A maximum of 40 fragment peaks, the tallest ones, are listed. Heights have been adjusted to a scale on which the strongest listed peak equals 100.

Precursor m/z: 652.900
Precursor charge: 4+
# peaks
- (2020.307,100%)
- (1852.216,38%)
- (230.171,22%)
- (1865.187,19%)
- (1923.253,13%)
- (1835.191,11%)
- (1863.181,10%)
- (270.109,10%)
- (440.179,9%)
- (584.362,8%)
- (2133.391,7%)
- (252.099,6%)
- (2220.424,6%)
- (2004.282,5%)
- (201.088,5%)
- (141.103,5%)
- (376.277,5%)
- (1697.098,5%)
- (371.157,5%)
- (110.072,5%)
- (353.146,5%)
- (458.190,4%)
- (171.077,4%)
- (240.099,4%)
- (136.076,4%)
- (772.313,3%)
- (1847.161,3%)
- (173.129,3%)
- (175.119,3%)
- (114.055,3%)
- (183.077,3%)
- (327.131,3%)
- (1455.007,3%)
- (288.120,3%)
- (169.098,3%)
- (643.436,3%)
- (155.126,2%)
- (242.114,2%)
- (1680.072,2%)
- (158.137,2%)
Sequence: (+42.01)-ASSTSLPAPGSRPK(+229.16)K(+229.16)PLGK(+229.16)
Confidence in the match: high, 99%
Also possible: -
Formula: C108[13C]12H205N28[15N]3O32
Theoretical neutral mass: 2607.5681 Da
Share of listed intensity explained: 70%
Bonds covered: 11 of 18
Species: Homo sapiens
Order not fixed by the main ion series: P9-R12, P13-K15, P16-G18
Peaks accounted for:
mz,ion
2020.307,y13
1852.216,y11
230.171,intact tag
1923.253,y12
1835.191,y11-NH3
270.109,b3-H2O
2133.391,y14
2220.424,y15
201.088,b2
141.103,int PA-CO
376.277,y1
371.157,b4-H2O
458.190,b5-H2O
114.055,b1
183.077,b2-H2O
1455.007,y7
288.120,b3
169.098,int PA
643.436,y4
242.114,int PGS

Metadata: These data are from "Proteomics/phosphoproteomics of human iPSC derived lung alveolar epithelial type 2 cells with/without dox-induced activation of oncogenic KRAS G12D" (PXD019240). Organism: Homo sapiens. Sample details: strain: iPSC line with NKX2-1 GFP and SFTPC tdTomato reporters; material: iPSC-derived alveolar epithelial type 2 cells; genotype: doxycycline-inducible KRAS G12D in AAVS1; extract: whole proteome; tmt mix: doxycycline vs vehicle. Protease for the digest: trypsin. The instrument was Q Exactive HF-X. Fragment m/z values are singly charged equivalents where a charge could be assigned, and as recorded otherwise.